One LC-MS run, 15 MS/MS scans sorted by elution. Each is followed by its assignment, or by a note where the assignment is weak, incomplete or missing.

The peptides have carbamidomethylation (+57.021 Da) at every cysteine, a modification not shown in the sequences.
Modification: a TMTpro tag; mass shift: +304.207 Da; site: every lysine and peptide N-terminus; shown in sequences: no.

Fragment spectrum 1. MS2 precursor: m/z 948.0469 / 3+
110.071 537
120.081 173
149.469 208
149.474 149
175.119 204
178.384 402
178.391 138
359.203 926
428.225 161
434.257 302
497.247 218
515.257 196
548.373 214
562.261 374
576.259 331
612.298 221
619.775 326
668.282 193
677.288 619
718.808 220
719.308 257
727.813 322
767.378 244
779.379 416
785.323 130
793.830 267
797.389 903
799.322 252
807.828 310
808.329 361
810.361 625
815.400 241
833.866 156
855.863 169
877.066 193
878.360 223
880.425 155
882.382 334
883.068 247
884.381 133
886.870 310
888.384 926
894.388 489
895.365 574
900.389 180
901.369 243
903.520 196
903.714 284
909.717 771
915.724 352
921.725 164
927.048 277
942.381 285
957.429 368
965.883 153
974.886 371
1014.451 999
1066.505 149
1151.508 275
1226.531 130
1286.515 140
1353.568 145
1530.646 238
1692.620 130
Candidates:
1) ECSEFGHSDTCWM[+15.9949]PGQSS[+79.9663]PSR: 95%
Mods: oxidation on M13 and phosphorylation on S18 | Formula: C107[13C]7H170N31[15N]2O44PS3 | Precursor error: +1.2 ppm | Intensity explained: 46%
Annotation:
  175.119 y1
  359.203 y3
  895.365 y8
  434.257 b1
  810.361 b4
  957.429 b5
  1014.451 b6
  1151.508 b7
  576.259 b7++
  619.775 b8++
  1353.568 b9
  677.288 b9++
  727.813 b10++
  807.828 b11++
  428.225 y4-H3PO4
  515.257 y5-H3PO4
  797.389 y8-H3PO4
  668.282 b9-H2O++
  718.808 b10-H2O++
  110.071 Imm-H
  120.081 Imm-F
  719.308 b10-H2O++ 13C
  808.329 b11++ 13C

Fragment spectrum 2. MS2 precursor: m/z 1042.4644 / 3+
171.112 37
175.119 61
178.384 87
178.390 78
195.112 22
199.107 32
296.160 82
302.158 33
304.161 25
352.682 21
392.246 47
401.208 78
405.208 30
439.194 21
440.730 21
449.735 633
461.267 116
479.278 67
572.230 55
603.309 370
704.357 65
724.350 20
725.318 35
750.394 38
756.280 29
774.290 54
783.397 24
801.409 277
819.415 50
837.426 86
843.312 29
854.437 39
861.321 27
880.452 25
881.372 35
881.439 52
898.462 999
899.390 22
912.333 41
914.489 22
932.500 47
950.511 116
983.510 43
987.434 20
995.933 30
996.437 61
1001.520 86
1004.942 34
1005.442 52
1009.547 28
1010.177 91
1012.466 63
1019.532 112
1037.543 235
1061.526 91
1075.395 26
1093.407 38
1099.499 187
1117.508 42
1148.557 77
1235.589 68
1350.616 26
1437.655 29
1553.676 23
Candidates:
1) SSPSSSLS[+79.9663]PGSGGTDSDSSYPPTPTTER: 55%
2) SSPSSSLSPGS[+79.9663]GGTDSDSSYPPTPTTER: 20%
3) SSPSSSLSPGSGGT[+79.9663]DSDSSYPPTPTTER: 10%
4) SSPSSS[+79.9663]LSPGSGGTDSDSSYPPTPTTER: 5%
Annotation (best match):
  175.119 y1
  304.161 y2
  405.208 y3
  603.309 y5
  302.158 y5++
  704.357 y6
  352.682 y6++
  801.409 y7
  401.208 y7++
  898.462 y8
  449.735 y8++
  1061.526 y9
  1148.557 y10
  1235.589 y11
  1350.616 y12
  1437.655 y13
  1004.942 y20++
  392.246 b1
  479.278 b2
  750.394 b5
  837.426 b6
  950.511 b7
  1117.508 b8
  783.397 y7-H2O
  880.452 y8-H2O
  881.439 y8-NH3
  440.730 y8-H2O++
  995.933 y20-H2O++
  461.267 b2-H2O
  819.415 b6-H2O
  932.500 b7-H2O
  1019.532 b8-H3PO4
  1099.499 b8-H2O
  171.112 int PT-CO
  195.112 int PP
  199.107 int PT
  296.160 int PPT
  996.437 y20-H2O++ 13C
  1005.442 y20++ 13C

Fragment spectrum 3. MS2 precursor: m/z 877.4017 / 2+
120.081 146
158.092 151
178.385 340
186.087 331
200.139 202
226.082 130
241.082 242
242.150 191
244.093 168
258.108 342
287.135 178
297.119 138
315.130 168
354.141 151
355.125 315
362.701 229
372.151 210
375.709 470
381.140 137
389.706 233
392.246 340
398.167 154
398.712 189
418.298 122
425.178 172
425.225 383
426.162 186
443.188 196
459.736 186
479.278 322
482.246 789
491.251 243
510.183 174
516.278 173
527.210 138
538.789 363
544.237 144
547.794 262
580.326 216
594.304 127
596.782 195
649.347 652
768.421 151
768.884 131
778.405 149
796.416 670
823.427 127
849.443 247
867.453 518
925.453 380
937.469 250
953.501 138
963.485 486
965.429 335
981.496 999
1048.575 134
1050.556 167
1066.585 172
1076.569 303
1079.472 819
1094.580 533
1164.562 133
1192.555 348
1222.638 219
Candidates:
1) SSTS[+79.9663]FANIQENAT: 98%
Mods: phosphorylation on S4 | Formula: C64[13C]7H114N17[15N]2O30P | Precursor error: -0.2 ppm | Intensity explained: 42%
Annotation:
  392.246 b1
  479.278 b2
  580.326 b3
  965.429 b6
  1079.472 b7
  1192.555 b8
  287.135 y3-H2O
  544.237 y5-H2O
  649.347 b4-H3PO4
  796.416 b5-H3PO4
  867.453 b6-H3PO4
  981.496 b7-H3PO4
  1094.580 b8-H3PO4
  1222.638 b9-H3PO4
  1164.562 a8
  297.119 int ENA-H2O
  315.130 int ENA
  354.141 int QEN-H2O
  372.151 int QEN
  443.188 int QENA
  120.081 Imm-F

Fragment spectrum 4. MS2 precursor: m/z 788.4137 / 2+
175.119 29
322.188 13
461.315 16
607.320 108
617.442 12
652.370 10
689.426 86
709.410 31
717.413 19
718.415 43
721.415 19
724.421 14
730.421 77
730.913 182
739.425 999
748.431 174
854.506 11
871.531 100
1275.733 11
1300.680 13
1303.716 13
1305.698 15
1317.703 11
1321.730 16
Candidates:
1) RIDIS[+79.9663]PSTFR: 99%
Mods: phosphorylation on S5 | Formula: C60[13C]7H112N17[15N]2O22P | Precursor error: -0.9 ppm | Intensity explained: 67%
Annotation:
  175.119 y1
  322.188 y2
  607.320 y5
  461.315 b1
  689.426 b3
  871.531 b5-H3PO4
  652.370 b9-H3PO4++
  739.425 precursor-H3PO4++

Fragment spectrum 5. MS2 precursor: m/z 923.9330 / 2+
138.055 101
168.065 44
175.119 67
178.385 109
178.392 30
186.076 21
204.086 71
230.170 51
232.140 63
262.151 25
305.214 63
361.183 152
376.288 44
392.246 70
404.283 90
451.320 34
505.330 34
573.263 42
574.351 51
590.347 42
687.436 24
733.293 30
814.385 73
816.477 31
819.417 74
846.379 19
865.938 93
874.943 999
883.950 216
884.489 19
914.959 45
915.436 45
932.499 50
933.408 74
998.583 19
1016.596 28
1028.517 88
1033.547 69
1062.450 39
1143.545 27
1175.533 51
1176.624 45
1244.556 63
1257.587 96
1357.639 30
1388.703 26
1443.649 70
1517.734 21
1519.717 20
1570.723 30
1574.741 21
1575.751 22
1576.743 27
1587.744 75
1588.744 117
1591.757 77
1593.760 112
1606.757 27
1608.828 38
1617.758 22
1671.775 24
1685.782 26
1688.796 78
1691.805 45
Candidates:
1) SLS[+79.9663]IESLCPDEGR: 99%
Mods: phosphorylation on S3 | Formula: C67[13C]7H125N18[15N]2O30PS | Precursor error: +0.5 ppm | Intensity explained: 46%
Annotation:
  175.119 y1
  232.140 y2
  361.183 y3
  573.263 y5
  733.293 y6
  846.379 y7
  933.408 y8
  1062.450 y9
  1175.533 y10
  392.246 b1
  505.330 b2
  1244.556 y11-H3PO4
  1357.639 y12-H3PO4
  574.351 b3-H3PO4
  687.436 b4-H3PO4
  816.477 b5-H3PO4
  1016.596 b7-H3PO4
  1176.624 b8-H3PO4
  1388.703 b10-H3PO4
  1517.734 b11-H3PO4
  874.943 precursor-H3PO4++
  305.214 tag ion

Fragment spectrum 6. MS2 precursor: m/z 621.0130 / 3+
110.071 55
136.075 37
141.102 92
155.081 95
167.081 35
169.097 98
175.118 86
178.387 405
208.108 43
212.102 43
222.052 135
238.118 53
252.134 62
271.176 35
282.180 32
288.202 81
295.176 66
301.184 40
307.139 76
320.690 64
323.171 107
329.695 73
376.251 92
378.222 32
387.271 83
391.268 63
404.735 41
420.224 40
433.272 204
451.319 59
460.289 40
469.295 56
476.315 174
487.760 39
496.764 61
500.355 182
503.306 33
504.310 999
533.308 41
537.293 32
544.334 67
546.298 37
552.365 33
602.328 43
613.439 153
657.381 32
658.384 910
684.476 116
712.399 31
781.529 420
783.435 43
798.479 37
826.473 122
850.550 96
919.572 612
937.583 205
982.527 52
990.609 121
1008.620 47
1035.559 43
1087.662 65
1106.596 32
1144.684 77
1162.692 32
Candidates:
1) AGAPGPASS[+79.9663]PALLVLR: 98%
Mods: phosphorylation on S9 | Formula: C74[13C]7H139N20[15N]2O25P | Precursor error: -1.2 ppm | Intensity explained: 65%
Annotation:
  175.118 y1
  288.202 y2
  387.271 y3
  500.355 y4
  613.439 y5
  684.476 y6
  781.529 y7
  391.268 y7++
  1035.559 y9
  1106.596 y10
  602.328 y11++
  376.251 b1
  433.272 b2
  504.310 b3
  658.384 b5
  826.473 b7
  271.176 y2-NH3
  850.550 y8-H3PO4
  937.583 y9-H3PO4
  469.295 y9-H3PO4++
  1008.620 y10-H3PO4
  1162.692 y12-H3PO4
  982.527 b9-H3PO4
  476.315 a3
  798.479 a7
  141.102 int AP-CO
  155.081 int PG
  169.097 int AP
  252.134 int PGP
  282.180 int PAL
  323.171 int APGP

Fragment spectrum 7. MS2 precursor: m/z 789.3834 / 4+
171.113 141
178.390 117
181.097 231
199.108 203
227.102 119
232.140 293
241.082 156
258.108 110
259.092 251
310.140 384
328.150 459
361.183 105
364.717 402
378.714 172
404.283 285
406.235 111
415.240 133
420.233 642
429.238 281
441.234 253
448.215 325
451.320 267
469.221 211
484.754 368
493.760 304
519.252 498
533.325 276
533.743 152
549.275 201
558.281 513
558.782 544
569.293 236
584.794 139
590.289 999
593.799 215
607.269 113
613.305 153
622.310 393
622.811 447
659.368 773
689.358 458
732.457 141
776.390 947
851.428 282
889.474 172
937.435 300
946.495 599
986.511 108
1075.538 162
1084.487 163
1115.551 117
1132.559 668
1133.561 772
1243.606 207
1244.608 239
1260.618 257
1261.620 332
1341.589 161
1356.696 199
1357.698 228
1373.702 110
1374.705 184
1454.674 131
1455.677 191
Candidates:
1) VEGS[+79.9663]PTEEAGLPTELQGEGLSVAASEGR: 99%
Mods: phosphorylation on S4 | Formula: C123[13C]7H214N33[15N]2O53P | Precursor error: +0.2 ppm | Intensity explained: 65%
Annotation:
  232.140 y2
  361.183 y3
  181.097 y3++
  448.215 y4
  519.252 y5
  590.289 y6
  689.358 y7
  776.390 y8
  889.474 y9
  946.495 y10
  1075.538 y11
  1132.559 y12
  1260.618 y13
  1373.702 y14
  404.283 b1
  533.325 b2
  1084.487 b7
  1341.589 b10
  1454.674 b11
  659.368 b4-H3PO4
  937.435 b6-H2O
  986.511 b7-H3PO4
  1115.551 b8-H3PO4
  1243.606 b10-H3PO4
  1356.696 b11-H3PO4
  171.113 int GL
  199.108 int PT
  241.082 int EE-H2O
  258.108 int EAG
  259.092 int EE
  310.140 int PTE-H2O
  328.150 int PTE
  441.234 int LPTE
  569.293 int PTELQ
  1133.561 y12 13C
  1244.608 b10-H3PO4 13C
  1261.620 y13 13C
  1357.698 b11-H3PO4 13C
  1455.677 b11 13C

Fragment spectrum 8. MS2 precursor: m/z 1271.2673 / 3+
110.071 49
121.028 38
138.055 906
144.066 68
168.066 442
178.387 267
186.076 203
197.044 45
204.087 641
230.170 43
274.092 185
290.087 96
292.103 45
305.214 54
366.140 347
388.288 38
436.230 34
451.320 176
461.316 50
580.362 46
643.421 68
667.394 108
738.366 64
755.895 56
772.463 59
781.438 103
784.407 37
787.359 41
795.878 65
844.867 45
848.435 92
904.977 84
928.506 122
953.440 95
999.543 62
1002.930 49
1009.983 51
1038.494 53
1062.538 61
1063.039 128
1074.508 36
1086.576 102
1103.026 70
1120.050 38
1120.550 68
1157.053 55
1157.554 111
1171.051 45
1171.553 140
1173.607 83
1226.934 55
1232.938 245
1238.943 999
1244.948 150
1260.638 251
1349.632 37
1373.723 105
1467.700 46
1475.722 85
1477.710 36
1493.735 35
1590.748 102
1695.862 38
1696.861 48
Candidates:
1) RLS[+79.9663]ENNCSLDDWEIGAGHLSSSAFNSEK: 65%
2) RLSENNCS[+79.9663]LDDWEIGAGHLSSSAFNSEK: 35%
Annotation (best match):
  451.320 y1
  580.362 y2
  667.394 y3
  781.438 y4
  928.506 y5
  999.543 y6
  1086.576 y7
  1173.607 y8
  1260.638 y9
  1373.723 y10
  755.895 y11++
  784.407 y12++
  1695.862 y14
  848.435 y14++
  904.977 y15++
  1062.538 y17++
  1120.050 y18++
  461.316 b1
  787.359 b10++
  844.867 b11++
  643.421 b3-H3PO4
  772.463 b4-H3PO4
  1475.722 b10-H3PO4
  738.366 b10-H3PO4++
  1590.748 b11-H3PO4
  795.878 b11-H3PO4++
  953.440 b13-H3PO4++
  1009.983 b14-H3PO4++
  1038.494 b15-H3PO4++
  1171.051 b18-H3PO4++
  110.071 Imm-H
  305.214 tag ion
  1063.039 y17++ 13C
  1120.550 y18++ 13C
  1696.861 y14 13C

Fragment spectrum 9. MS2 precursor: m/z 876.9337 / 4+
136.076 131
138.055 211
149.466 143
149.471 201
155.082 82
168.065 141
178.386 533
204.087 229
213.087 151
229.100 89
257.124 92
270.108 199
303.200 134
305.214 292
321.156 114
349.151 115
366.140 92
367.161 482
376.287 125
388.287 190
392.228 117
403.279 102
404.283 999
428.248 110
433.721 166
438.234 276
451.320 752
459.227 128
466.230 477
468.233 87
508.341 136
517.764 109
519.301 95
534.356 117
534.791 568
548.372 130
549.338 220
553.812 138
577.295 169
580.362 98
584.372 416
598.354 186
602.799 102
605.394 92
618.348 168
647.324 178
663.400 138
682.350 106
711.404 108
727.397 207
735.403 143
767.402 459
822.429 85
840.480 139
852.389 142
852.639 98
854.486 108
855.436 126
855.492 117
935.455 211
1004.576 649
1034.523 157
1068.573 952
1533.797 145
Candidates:
1) VPT[+79.9663]PSSVTSAETSSQQPGPDVPMLEM[+15.9949]K: 90%
Mods: phosphorylation on T3 and oxidation on M26 | Formula: C134[13C]14H245N32[15N]4O54PS2 | Precursor error: -0.1 ppm | Intensity explained: 61%
Annotation:
  451.320 y1
  598.354 y2
  727.397 y3
  840.480 y4
  1068.573 y6
  534.791 y6++
  1533.797 y11
  767.402 y11++
  404.283 b1
  682.350 b3
  534.356 y2-CH4SO
  663.400 y3-CH4SO
  1004.576 y6-CH4SO
  735.403 y11-CH4SO++
  822.429 y12-H2O++
  584.372 b3-H3PO4
  855.492 b6-H3PO4
  935.455 b6-H2O
  1034.523 b7-H2O
  376.287 a1
  155.082 int PG
  213.087 int PD
  229.100 int PM
  257.124 int QQ
  270.108 int GPD
  367.161 int PGPD
  466.230 int PGPDV
  305.214 tag ion

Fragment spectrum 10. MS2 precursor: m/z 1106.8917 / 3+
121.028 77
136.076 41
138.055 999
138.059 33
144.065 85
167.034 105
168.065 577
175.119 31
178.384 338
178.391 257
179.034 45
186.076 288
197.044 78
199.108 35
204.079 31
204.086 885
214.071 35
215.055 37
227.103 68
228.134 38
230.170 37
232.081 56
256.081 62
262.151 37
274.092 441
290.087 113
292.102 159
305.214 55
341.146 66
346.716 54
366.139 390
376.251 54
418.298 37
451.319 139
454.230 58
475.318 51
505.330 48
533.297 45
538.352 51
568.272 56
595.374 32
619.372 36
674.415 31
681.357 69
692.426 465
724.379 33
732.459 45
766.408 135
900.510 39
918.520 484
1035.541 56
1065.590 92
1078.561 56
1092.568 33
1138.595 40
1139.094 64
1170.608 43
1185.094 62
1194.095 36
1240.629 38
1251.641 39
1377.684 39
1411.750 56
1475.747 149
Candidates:
1) AVGSM[+15.9949]PTAGS[+79.9663]AGSVPENLNLFPEPGSK: 50%
2) AVGSM[+15.9949]PTAGSAGS[+79.9663]VPENLNLFPEPGSK: 45%
Annotation (best match):
  451.319 y1
  538.352 y2
  595.374 y3
  692.426 y4
  346.716 y4++
  918.520 y6
  1065.590 y7
  533.297 y7++
  376.251 b1
  475.318 b2
  619.372 b4
  766.408 b5
  1035.541 b8
  1092.568 b9
  674.415 y4-H2O
  900.510 y6-H2O
  1475.747 b14-H3PO4
  341.146 int PEN
  454.230 int PENL
  568.272 int PENLN
  681.357 int PENLNL
  305.214 tag ion

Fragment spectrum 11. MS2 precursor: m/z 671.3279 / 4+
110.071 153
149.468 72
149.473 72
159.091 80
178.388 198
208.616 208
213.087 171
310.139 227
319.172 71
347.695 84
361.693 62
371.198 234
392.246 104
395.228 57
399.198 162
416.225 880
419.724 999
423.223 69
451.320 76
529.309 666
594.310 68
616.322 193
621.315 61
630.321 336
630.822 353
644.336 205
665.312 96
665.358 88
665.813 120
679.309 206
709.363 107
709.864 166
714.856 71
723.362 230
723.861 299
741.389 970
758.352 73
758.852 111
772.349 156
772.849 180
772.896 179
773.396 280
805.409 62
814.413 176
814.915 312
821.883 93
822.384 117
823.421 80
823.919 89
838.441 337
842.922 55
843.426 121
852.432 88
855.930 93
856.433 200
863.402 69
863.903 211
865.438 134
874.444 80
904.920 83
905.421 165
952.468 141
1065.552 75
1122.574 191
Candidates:
1) SFGS[+79.9663]GTELGHWVTTPPDIPGSR: 65%
2) S[+79.9663]FGSGTELGHWVTTPPDIPGSR: 25%
3) SFGSGT[+79.9663]ELGHWVTTPPDIPGSR: 5%
Annotation (best match):
  319.172 y3
  416.225 y4
  208.616 y4++
  529.309 y5
  644.336 y6
  741.389 y7
  371.198 y7++
  838.441 y8
  419.724 y8++
  392.246 b1
  679.309 b10++
  772.349 b11++
  821.883 b12++
  399.198 y4-NH3
  665.358 b4-H3PO4
  823.421 b6-H3PO4
  952.468 b7-H3PO4
  1065.552 b8-H3PO4
  1122.574 b9-H3PO4
  630.321 b10-H3PO4++
  772.896 b12-H3PO4++
  863.402 b13-H2O++
  213.087 int PD
  310.139 int PPD
  423.223 int PPDI
  110.071 Imm-H
  159.091 Imm-W
  630.822 b10-H3PO4++ 13C
  772.849 b11++ 13C
  773.396 b12-H3PO4++ 13C
  822.384 b12++ 13C

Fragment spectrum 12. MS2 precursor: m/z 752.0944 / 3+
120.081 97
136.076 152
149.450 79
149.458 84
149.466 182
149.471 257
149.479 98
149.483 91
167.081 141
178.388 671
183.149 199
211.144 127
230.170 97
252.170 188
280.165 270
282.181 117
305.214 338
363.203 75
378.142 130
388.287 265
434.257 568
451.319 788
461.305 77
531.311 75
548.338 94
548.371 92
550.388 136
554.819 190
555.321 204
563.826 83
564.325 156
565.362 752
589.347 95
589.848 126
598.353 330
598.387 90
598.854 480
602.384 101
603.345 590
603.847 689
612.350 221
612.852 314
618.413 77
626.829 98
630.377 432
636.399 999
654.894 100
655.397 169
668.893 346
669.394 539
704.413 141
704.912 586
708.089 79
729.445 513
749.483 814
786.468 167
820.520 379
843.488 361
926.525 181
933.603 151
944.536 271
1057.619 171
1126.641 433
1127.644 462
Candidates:
1) EPVVGGTLS[+79.9663]PLALANK: 99%
Mods: phosphorylation on S9 | Formula: C86[13C]14H171N20[15N]4O31P | Precursor error: -0.8 ppm | Intensity explained: 50%
Annotation:
  451.319 y1
  565.362 y2
  636.399 y3
  749.483 y4
  820.520 y5
  933.603 y6
  434.257 b1
  531.311 b2
  630.377 b3
  729.445 b4
  786.468 b5
  843.488 b6
  944.536 b7
  1057.619 b8
  548.338 y2-NH3
  926.525 b7-H2O
  1126.641 b9-H3PO4
  602.384 a3
  1127.644 precursor++
  183.149 int PL-CO
  211.144 int PL
  282.181 int PLA
  378.142 int LS[+79.9663]P
  305.214 tag ion

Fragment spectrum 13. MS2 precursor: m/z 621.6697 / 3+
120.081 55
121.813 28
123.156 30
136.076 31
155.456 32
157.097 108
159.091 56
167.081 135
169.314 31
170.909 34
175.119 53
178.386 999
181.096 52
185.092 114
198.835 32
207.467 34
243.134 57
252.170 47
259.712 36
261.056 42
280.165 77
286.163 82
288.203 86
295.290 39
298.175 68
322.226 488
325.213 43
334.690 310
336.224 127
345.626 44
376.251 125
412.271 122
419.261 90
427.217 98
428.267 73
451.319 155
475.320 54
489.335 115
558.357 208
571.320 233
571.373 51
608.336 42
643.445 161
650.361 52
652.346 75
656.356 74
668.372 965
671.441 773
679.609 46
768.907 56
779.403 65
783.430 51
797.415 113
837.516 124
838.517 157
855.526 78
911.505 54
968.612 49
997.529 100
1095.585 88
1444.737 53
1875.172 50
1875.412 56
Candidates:
1) ALS[+79.9663]LPSLEPPGELR: 99%
Mods: phosphorylation on S3 | Formula: C74[13C]7H137N18[15N]2O27P | Precursor error: -0.1 ppm | Intensity explained: 51%
Annotation:
  175.119 y1
  288.203 y2
  571.320 y5
  286.163 y5++
  668.372 y6
  334.690 y6++
  797.415 y7
  997.529 y9
  376.251 b1
  489.335 b2
  650.361 y6-H2O
  779.403 y7-H2O
  558.357 b3-H3PO4
  671.441 b4-H3PO4
  855.526 b6-H3PO4
  968.612 b7-H3PO4
  157.097 int PS-CO
  167.081 int PS-H2O
  185.092 int PS
  243.134 int LE
  280.165 int LPS-H2O
  298.175 int LPS
  427.217 int PSLE

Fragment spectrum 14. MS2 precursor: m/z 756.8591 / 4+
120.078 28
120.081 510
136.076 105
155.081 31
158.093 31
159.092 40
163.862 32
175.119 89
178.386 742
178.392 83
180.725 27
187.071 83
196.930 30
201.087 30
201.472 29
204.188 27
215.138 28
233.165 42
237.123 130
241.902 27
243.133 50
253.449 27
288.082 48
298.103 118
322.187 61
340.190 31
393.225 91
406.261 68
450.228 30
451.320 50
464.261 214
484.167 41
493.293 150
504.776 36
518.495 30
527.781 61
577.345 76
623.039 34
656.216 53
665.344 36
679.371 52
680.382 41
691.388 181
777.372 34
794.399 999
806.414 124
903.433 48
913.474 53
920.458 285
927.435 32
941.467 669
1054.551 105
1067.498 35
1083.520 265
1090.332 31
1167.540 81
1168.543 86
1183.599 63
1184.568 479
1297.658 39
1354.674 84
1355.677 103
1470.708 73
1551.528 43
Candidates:
1) TSWDFIEGEADDGITYNDNLAAFR: 99%
Mods: only the fixed ones | Formula: C128[13C]7H195N31[15N]2O46 | Precursor error: -1.2 ppm | Intensity explained: 73%
Annotation:
  175.119 y1
  322.187 y2
  393.225 y3
  464.261 y4
  577.345 y5
  691.388 y6
  806.414 y7
  920.458 y8
  1083.520 y9
  1184.568 y10
  1297.658 y11
  1354.674 y12
  406.261 b1
  493.293 b2
  679.371 b3
  794.399 b4
  941.467 b5
  1054.551 b6
  1183.599 b7
  158.093 y1-NH3
  903.433 y8-NH3
  1167.540 y10-NH3
  913.474 a5
  187.071 int EG
  201.087 int EA
  215.138 int IT
  243.133 int IE
  288.082 int DDG
  120.081 Imm-F
  136.076 Imm-Y
  159.092 Imm-W
  680.382 b3 13C
  1168.543 y10-NH3 13C
  1355.677 y12 13C

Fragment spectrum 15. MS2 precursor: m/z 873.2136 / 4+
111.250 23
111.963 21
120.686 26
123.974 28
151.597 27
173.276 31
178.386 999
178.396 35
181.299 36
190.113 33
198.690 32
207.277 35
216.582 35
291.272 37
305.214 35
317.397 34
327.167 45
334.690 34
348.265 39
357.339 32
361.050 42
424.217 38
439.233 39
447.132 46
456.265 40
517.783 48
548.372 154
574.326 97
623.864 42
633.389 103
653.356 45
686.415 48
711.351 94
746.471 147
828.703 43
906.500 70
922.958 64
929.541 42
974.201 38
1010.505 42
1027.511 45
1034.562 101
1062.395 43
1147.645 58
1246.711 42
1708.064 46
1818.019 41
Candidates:
1) ASAVLCQIVASIQPPQTPPEAPQSS[+79.9663]PK: 70%
2) ASAVLCQIVASIQPPQTPPEAPQS[+79.9663]SPK: 20%
Annotation (best match):
  548.372 y2
  1027.511 y6
  711.351 y10++
  922.958 y14++
  633.389 b4
  746.471 b5
  906.500 b6
  1034.562 b7
  1147.645 b8
  1246.711 b9
  929.541 y6-H3PO4
  327.167 int PQT
  424.217 int PPQT
  305.214 tag ion

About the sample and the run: The sample was obtained from Mus musculus. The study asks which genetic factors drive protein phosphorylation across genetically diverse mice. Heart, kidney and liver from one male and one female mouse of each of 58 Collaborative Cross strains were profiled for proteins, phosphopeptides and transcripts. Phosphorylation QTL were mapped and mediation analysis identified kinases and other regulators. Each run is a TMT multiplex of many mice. Conditions of this sample: strain: Collaborative Cross strains (mixed in multiplex); material: kidney; treatment: fasted 6 hours; extract: Fe-NTA phosphopeptide enrichment; multiplexed samples: male and female mice of 58 Collaborative Cross strains plus pooled reference. Digestion: trypsin. Dissociation method: HCD.